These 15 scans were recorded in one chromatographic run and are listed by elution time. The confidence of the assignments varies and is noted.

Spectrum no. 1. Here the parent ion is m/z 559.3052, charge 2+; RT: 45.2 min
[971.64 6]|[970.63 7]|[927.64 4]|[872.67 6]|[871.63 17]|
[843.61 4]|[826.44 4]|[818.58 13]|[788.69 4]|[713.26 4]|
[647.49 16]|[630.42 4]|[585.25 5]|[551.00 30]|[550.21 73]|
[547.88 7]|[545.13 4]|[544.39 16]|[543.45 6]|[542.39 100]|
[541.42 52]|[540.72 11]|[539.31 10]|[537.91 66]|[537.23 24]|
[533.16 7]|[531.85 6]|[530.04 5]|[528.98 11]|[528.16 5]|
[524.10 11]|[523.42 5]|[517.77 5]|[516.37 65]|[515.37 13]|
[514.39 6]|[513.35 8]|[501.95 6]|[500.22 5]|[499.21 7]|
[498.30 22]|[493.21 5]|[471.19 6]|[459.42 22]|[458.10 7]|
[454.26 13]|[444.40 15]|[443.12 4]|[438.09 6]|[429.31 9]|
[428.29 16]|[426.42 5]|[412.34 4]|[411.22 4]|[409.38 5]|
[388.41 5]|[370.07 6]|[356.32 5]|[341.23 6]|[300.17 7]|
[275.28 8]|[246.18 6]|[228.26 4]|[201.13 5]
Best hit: AEVK[Carbamyl]MQIGAK
Match probability: 0.90
Could also be: nothing close
Mods: carbamylation on K4
Mass error: -0.3 ppm
Backbone bonds with an ion: 7 of 9
Peak assignments:
275.28 y3
388.41 y4
516.37 y5
647.49 y6
818.58 y7
459.42 y8++
524.10 y9++
300.17 b3
843.61 b7
630.42 y6-NH3
454.26 b4-NH3
826.44 b7-NH3
550.21 precursor-H2O++

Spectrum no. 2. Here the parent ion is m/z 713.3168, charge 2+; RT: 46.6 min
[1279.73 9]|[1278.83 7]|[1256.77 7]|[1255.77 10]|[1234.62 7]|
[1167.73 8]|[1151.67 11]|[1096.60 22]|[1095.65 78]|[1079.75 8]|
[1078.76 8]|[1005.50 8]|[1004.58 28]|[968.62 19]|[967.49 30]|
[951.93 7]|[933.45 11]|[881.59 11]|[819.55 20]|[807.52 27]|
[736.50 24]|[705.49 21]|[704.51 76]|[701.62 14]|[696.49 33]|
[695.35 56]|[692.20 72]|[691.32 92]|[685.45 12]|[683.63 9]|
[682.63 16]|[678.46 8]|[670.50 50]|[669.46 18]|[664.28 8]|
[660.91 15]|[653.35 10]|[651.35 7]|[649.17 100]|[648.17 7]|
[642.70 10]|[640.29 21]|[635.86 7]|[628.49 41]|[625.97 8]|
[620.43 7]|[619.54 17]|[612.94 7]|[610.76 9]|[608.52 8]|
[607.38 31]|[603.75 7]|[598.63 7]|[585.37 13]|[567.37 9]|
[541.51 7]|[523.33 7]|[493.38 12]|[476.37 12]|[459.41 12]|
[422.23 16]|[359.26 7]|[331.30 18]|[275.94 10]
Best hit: [Carbamidomethyl]-LC[Carbamidomethyl]QC[Carbamidomethyl]AENAFQK
Match probability: 0.85
Could also be: nothing close
Mods: carbamidomethylation on the N-terminus, carbamidomethylation on C2 and carbamidomethylation on C4
Mass error: +1.0 ppm
Backbone bonds with an ion: 10 of 10
Peak assignments:
422.23 y3
493.38 y4
607.38 y5
736.50 y6
807.52 y7
967.49 y8
1095.65 y9
1255.77 y10
628.49 y10++
331.30 b2
459.41 b3
819.55 b6
933.45 b7
1004.58 b8
1151.67 b9
1279.73 b10
476.37 y4-NH3
619.54 b4 or y10-H2O++
704.51 precursor-H2O++
608.52 y5 isotope
968.62 y8 isotope
1005.50 b8 isotope
1096.60 y9 isotope
1256.77 y10 isotope

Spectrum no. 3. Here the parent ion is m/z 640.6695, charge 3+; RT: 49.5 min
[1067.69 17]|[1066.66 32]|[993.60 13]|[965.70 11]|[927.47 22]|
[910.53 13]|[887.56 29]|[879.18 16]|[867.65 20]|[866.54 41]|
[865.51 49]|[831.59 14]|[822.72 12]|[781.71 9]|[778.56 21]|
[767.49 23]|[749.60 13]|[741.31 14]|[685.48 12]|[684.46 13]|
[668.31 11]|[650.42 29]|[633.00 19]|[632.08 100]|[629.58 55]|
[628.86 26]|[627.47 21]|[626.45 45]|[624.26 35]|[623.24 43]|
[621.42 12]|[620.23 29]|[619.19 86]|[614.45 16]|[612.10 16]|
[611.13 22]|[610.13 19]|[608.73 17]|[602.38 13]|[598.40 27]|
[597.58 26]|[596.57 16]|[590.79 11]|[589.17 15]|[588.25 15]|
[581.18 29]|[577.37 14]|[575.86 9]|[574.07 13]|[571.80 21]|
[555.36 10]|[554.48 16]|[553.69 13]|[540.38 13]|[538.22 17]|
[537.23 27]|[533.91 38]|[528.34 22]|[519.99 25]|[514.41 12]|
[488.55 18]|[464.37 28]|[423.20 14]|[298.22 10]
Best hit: [Carbamyl]-KRNIEGGEQSQLNYLK
Match probability: 0.45
Could also be: K[Carbamyl]RNIEGGEQSQLNYLK (confidence 0.35)
Localization is not certain.
Peak assignments (best match):
423.20 y3
537.23 y4
650.42 y5
778.56 y6
865.51 y7
993.60 y8
619.19 y11++
684.46 b5
741.31 b6
927.47 b8
464.37 b8++
528.34 b9++
571.80 b10++
749.60 b13++
887.56 b15++

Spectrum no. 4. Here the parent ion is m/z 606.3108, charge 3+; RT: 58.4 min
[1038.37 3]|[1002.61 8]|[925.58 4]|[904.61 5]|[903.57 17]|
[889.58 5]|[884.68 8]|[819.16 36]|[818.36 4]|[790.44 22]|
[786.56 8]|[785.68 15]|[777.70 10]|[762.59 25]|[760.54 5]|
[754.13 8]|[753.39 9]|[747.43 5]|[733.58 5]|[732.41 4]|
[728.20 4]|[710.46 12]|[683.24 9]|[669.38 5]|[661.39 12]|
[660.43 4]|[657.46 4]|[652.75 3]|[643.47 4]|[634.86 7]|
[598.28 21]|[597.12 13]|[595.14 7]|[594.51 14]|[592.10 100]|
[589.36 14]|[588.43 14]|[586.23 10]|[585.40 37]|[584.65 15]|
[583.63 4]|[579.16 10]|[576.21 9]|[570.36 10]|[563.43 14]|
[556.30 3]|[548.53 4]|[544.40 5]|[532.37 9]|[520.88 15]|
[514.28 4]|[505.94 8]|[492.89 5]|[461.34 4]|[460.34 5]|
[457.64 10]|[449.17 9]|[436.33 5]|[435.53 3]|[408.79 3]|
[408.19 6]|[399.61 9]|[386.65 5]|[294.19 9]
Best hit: [Carbamyl]-HIGTPHEVLEEGQTVK
Match probability: 0.80
Could also be: nothing close
Peak assignments:
532.37 y5
661.39 y6
790.44 y7
903.57 y8
1002.61 y9
683.24 y12++
762.59 y14++
819.16 y15++
294.19 b2
457.64 b8++
579.16 b10++
904.61 y8 isotope

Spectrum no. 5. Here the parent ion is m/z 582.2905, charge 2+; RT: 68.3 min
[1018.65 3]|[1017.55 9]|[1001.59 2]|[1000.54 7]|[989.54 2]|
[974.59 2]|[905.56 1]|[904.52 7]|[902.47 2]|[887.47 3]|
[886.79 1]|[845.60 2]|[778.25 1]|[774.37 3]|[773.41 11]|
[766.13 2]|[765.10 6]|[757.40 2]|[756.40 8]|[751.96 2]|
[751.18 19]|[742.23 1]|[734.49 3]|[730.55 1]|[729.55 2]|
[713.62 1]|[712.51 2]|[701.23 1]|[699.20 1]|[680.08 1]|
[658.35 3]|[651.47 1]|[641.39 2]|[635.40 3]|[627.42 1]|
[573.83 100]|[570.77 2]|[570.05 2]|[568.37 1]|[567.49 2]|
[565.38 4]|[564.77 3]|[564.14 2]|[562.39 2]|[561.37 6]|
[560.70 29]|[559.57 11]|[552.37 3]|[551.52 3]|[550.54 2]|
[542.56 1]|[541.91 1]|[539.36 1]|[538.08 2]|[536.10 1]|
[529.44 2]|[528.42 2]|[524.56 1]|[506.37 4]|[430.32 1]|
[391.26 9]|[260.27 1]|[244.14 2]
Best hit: [Carbamyl]-RTEVEDMLK
Match probability: 0.75
Could also be: nothing close
Peak assignments:
391.26 y3
506.37 y4
635.40 y5
734.49 y6
529.44 b4
658.35 b5
773.41 b6
904.52 b7
1017.55 b8
845.60 y7-H2O
756.40 b6-NH3
887.47 b7-NH3
1000.54 b8-NH3
757.40 b6-NH3 isotope
774.37 b6 isotope
905.56 b7 isotope
1001.59 b8-NH3 isotope
1018.65 b8 isotope

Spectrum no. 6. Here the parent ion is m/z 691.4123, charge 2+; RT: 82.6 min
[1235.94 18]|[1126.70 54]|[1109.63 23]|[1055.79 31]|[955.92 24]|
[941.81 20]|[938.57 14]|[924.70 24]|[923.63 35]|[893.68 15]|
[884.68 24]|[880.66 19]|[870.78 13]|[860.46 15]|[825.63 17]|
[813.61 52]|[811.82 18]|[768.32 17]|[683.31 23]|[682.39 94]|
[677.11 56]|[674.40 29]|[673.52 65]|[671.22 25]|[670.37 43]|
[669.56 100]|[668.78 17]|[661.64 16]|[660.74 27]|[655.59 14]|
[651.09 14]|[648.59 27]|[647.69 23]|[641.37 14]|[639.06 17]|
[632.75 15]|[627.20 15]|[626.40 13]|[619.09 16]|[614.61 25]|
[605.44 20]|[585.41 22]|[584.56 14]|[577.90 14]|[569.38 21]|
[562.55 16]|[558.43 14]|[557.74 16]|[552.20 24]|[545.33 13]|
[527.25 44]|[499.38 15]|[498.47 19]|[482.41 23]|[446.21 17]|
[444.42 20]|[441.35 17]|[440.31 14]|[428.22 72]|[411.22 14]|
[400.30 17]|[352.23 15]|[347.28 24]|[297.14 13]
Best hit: [Carbamidomethyl]-VVANGAGAAGIAIIK
Match probability: 0.70
Could also be: nothing close
Peak assignments:
444.42 y4
557.74 y5
614.61 y6
813.61 y9
884.68 y10
941.81 y11
1055.79 y12
1126.70 y13
441.35 b4
498.47 b5
569.38 b6
626.40 b7
768.32 b9
825.63 b10
938.57 b11
1235.94 b14
682.39 precursor-H2O++

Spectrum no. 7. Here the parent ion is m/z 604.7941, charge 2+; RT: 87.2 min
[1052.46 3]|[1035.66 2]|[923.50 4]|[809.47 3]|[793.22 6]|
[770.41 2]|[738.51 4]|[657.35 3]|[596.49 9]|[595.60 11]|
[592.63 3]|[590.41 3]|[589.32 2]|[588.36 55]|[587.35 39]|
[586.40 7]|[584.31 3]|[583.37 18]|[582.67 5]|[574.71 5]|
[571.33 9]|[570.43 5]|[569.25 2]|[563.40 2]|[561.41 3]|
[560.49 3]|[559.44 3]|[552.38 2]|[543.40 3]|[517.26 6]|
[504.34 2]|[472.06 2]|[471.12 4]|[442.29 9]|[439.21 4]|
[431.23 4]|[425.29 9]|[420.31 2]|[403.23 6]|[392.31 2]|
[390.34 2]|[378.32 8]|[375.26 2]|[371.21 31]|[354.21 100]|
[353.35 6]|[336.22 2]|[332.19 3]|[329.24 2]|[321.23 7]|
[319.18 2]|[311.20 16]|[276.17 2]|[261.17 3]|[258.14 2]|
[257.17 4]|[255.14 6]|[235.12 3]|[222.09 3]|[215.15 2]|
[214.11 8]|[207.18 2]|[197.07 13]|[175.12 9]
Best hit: [Carbamyl]-LENADALYEK
Match probability: 0.40
Could also be: nothing close
Peak assignments:
276.17 y2
439.21 y3
552.38 y4
738.51 y6
809.47 y7
923.50 y8
1052.46 y9
471.12 b4
586.40 b5
657.35 b6
770.41 b7
569.25 b5-NH3
595.60 precursor-H2O++
472.06 b4 isotope

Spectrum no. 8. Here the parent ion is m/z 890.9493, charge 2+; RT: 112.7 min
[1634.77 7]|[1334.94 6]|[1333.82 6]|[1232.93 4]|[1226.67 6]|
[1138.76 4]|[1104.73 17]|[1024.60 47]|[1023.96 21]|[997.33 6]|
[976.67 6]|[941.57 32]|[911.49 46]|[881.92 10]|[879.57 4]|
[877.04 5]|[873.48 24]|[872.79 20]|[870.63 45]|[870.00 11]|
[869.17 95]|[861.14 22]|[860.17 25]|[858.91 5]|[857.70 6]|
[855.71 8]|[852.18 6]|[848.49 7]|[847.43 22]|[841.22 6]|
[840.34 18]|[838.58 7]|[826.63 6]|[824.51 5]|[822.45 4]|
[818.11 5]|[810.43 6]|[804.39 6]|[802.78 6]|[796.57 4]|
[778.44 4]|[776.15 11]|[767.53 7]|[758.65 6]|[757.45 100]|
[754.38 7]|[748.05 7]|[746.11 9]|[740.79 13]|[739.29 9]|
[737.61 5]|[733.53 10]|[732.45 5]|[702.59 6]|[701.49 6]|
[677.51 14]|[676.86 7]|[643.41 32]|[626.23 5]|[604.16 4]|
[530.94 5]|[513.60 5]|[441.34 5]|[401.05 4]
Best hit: [Carbamyl]-TGVFTGAYAINPVNGEK
Match probability: 0.90
Could also be: nothing close
Mods: carbamylation on the N-terminus
Mass error: +2.7 ppm
Backbone bonds with an ion: 8 of 16
Peak assignments:
643.41 y6
757.45 y7
870.63 y8
941.57 y9
1104.73 y10
1333.82 y13
740.79 y14++
677.51 b7
840.34 b8
911.49 b9
1024.60 b10
1138.76 b11
1634.77 b16
739.29 y7-H2O
822.45 b8-H2O
881.92 precursor-H2O++
841.22 b8 isotope

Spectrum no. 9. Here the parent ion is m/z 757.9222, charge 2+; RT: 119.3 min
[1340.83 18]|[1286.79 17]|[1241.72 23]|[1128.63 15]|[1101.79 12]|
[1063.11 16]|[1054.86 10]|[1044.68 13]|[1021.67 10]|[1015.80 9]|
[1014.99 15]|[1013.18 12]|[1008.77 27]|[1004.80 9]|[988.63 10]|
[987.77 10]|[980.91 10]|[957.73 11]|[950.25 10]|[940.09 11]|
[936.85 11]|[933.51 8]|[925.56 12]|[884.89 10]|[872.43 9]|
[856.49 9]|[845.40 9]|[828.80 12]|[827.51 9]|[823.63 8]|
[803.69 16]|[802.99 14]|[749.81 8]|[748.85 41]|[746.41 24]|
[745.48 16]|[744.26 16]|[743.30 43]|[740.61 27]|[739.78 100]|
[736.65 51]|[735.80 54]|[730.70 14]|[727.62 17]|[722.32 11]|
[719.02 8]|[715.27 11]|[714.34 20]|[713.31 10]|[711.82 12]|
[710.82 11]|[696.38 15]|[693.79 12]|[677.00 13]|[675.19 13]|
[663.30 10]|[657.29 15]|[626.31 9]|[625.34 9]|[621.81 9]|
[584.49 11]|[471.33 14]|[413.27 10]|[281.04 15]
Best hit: [Carbamyl]-VSQLSTC[Carbamidomethyl]PVLIVR
Match probability: 0.40
Could also be: nothing close
Peak assignments:
856.49 y7
957.73 y8
1044.68 y9
471.33 b4
1128.63 b10
1241.72 b11
1340.83 b12
748.85 precursor-H2O++

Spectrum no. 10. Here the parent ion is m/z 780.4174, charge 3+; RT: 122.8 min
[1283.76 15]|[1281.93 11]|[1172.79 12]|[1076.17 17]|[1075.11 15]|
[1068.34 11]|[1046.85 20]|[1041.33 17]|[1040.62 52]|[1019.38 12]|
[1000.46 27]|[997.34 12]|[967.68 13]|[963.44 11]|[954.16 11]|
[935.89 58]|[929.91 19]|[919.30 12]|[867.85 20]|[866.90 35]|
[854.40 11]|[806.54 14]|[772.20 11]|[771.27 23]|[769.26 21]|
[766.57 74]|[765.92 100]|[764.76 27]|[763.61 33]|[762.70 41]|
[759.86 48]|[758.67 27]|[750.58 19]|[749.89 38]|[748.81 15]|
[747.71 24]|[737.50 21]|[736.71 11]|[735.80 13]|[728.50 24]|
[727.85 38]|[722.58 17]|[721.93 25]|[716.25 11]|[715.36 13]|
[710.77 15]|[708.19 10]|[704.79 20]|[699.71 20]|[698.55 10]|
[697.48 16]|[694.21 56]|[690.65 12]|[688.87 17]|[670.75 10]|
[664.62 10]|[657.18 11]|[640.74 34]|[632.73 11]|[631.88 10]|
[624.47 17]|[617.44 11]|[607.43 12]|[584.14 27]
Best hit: [Carbamyl]-IALEHGVRPVVGTTGFSEADLK
Match probability: 0.80
Could also be: nothing close
Peak assignments:
1068.34 y10
710.77 y14++
866.90 y17++
935.89 y18++
607.43 b5
737.50 b14++
765.92 b15++
1040.62 b20++
694.21 b20+++

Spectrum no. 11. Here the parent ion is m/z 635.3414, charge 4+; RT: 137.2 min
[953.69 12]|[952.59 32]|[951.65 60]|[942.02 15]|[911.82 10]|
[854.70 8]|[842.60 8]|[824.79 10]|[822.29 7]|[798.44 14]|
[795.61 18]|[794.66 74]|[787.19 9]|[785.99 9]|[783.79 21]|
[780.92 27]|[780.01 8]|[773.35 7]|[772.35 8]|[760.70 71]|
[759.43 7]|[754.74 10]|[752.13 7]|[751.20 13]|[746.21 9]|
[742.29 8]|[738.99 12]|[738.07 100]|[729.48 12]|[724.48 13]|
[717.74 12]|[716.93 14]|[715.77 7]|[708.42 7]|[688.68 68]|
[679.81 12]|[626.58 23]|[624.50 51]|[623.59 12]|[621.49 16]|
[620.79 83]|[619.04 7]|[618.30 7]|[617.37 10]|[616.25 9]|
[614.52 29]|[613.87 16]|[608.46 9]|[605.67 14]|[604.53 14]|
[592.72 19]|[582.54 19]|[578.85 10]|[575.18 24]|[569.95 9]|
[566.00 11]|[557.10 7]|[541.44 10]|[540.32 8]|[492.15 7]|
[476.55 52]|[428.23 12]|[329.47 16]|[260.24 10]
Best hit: [Carbamyl]-ERRGDYLGGTVQVIPHITNELK
Match probability: 0.55
Could also be: nothing close
Peak assignments:
260.24 y2
604.53 y5
854.70 y7
951.65 y8
476.55 y8++
942.02 y17++
575.18 b10++
624.50 b11++
688.68 b12++
738.07 b13++
794.66 b14++
911.82 b16++
760.70 b20+++
329.47 b5++ or b2
952.59 y8 isotope

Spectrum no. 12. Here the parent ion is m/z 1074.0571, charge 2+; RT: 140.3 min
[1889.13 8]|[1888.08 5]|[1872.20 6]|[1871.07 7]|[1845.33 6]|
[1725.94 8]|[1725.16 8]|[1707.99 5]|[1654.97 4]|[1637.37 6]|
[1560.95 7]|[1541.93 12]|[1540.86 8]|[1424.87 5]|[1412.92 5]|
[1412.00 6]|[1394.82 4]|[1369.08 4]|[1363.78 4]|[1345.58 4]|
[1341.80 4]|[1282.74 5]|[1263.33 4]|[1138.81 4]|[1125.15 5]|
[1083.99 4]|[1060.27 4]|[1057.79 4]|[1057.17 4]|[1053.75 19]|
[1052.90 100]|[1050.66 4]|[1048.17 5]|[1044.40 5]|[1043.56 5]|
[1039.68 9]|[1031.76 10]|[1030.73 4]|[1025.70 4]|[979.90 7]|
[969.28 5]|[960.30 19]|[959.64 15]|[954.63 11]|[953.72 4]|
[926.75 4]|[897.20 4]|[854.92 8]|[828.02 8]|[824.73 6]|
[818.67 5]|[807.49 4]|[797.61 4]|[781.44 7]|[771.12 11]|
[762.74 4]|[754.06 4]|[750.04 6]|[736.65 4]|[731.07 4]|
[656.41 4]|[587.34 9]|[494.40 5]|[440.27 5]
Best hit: [Carbamyl]-GEPLFPRLEAEEEIAYIK
Match probability: 0.45
Could also be: [Carbamyl]-GEPLFPRIEAEEEIAYIK (confidence 0.45)
The I/L forms fit the peaks equally well.
Peak assignments (best match):
494.40 y4
736.65 y6
1560.95 y13
959.64 y16++
440.27 b4
587.34 b5
953.72 b8
1282.74 b11
1540.86 b13
771.12 b13++
1888.08 b16
1394.82 b12-NH3
1871.07 b16-NH3
656.41 a6
1872.20 b16-NH3 isotope

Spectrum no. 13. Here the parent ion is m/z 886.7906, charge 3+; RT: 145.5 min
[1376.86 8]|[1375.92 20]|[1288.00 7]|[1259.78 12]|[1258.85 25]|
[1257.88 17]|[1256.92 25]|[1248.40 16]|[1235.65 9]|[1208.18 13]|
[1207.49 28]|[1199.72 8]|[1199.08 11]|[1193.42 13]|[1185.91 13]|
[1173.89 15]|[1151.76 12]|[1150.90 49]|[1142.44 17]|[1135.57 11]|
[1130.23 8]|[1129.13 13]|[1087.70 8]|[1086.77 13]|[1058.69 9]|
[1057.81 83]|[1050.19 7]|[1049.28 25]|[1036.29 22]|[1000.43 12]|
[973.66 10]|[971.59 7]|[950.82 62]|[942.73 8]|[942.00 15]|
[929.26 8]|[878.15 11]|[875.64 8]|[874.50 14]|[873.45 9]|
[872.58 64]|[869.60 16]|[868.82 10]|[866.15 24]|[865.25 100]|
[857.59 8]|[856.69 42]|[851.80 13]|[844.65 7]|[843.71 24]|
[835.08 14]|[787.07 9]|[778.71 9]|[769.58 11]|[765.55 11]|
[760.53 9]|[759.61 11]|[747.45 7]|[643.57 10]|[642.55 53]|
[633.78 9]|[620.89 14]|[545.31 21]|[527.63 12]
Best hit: [Carbamyl]-LRPFLLRDGGDC[Carbamidomethyl]ELVDVDEGIVK
Match probability: 0.70
Could also be: nothing close
Peak assignments:
545.31 y5
759.61 y7
874.50 y8
973.66 y9
1086.77 y10
1173.89 y21++
642.55 b11++
787.07 b13++
843.71 b14++
950.82 b16++
1000.43 b17++
1057.81 b18++
1150.90 b20++
1207.49 b21++
1256.92 b22++
765.55 b6-H2O or y14-H2O++
875.64 y8 isotope
1087.70 y10 isotope

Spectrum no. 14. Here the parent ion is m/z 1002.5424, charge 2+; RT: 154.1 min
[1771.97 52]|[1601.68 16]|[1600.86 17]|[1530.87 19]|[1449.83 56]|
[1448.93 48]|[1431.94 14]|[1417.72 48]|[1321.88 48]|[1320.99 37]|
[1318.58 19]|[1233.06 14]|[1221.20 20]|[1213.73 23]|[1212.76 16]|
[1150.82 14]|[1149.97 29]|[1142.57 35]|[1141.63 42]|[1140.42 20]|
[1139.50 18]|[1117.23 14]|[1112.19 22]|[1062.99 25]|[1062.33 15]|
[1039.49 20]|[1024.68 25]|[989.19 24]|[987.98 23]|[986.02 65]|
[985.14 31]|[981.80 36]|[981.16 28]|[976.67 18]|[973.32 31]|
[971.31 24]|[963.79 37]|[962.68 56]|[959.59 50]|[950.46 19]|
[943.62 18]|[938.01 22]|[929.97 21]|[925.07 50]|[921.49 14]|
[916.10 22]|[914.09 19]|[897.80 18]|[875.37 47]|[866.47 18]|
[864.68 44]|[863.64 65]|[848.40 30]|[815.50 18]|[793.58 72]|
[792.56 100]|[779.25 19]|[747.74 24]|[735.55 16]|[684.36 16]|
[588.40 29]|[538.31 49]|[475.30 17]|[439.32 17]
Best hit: [Carbamyl]-LVNSVGAGDSVVAGFLAGISK
Match probability: 0.85
Could also be: nothing close
Mods: carbamylation on the N-terminus
Mass error: +0.7 ppm
Backbone bonds with an ion: 11 of 20
Peak assignments:
475.30 y5
588.40 y6
735.55 y7
792.56 y8
863.64 y9
962.68 y10
1320.99 y14
1448.93 y16
875.37 y19++
684.36 b7
943.62 b10
1141.63 b12
1212.76 b13
1600.86 b17
1431.94 y16-NH3
1530.87 y17-NH3
439.32 b4-H2O
538.31 b5-H2O
1024.68 b11-H2O
864.68 y9 isotope
963.79 y10 isotope
1142.57 b12 isotope
1601.68 b17 isotope

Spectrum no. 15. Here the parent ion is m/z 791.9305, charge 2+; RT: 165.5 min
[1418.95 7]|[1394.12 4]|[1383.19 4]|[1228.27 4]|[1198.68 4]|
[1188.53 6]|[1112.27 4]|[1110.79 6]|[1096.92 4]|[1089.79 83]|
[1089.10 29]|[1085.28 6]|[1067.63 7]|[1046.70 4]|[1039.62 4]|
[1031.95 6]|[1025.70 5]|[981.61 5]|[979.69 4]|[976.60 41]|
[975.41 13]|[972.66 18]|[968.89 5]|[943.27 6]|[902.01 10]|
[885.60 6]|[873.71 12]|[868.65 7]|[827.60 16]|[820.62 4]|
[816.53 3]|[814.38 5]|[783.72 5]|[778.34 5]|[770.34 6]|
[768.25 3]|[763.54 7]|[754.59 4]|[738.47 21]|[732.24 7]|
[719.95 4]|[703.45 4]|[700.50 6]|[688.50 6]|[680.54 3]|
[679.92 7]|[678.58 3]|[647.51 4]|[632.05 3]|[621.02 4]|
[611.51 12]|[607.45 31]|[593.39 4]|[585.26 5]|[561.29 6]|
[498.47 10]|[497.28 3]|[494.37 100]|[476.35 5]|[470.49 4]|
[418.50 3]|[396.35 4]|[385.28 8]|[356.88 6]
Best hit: [Carbamyl]-LIDLLSFMLPSYK
Match probability: 0.90
Could also be: nothing close
Mods: carbamylation on the N-terminus
Mass error: -0.8 ppm
Backbone bonds with an ion: 7 of 12
Peak assignments:
494.37 y4
607.45 y5
738.47 y6
885.60 y7
972.66 y8
1198.68 y10
385.28 b3
498.47 b4
611.51 b5
976.60 b8
1089.79 b9
476.35 y4-H2O
1067.63 y9-H2O
593.39 b5-H2O
680.54 b6-H2O
827.60 b7-H2O
470.49 a4

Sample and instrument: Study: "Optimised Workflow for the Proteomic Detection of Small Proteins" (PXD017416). Organism: Bacillus subtilis subsp. subtilis str. 168. The sample: strain: 168 trp+; material: cells; extract: Lys-C digest; method: LTQ Orbitrap Elite, CID. For these spectra the fragmentation method was CID. Fragment tolerance: 0.5 m/z.